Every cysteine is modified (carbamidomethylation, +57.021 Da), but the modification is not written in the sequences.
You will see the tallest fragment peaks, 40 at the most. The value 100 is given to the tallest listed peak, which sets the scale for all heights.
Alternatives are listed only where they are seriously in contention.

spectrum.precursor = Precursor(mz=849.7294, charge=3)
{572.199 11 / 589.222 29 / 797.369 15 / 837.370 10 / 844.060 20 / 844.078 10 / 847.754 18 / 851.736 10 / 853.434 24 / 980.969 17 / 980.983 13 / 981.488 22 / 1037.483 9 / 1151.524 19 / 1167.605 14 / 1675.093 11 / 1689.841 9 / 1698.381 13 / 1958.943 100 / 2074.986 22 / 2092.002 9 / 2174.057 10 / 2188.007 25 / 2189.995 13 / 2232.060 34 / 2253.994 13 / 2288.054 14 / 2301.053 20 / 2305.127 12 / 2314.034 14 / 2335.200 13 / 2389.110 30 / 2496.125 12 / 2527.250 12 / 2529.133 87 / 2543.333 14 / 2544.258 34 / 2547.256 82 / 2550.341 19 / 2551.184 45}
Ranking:
1) TGSNNDPSDNTGLAHYLEHMVFK | fairly high
PTMs: none
Formula: C109H163N31O38S
Calculated monoisotopic mass: 2546.1496 Da
Precursor mass error: +6.6 ppm
Cleavages seen: 6 of 22
Order not shown by the fragments: T1-G2, P7-V21, F22-K23
Ion assignments: b(6)-NH3 at 572.199, b(6) at 589.222, precursor-NH3³⁺ at 844.060, y(18)²⁺ at 1037.483, y(20)²⁺ at 1151.524, y(17) at 1958.943, y(19) at 2188.007, b(21) at 2253.994, y(21) at 2389.110

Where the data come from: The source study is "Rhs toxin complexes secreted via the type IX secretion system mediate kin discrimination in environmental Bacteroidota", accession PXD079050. Source species: Chryseobacterium nematophagum. Sample conditions: material: culture supernatant (secreted proteins); time: overnight culture; extract: TCA precipitation. Enzymatic digestion was performed using trypsin. Run on timsTOF HT.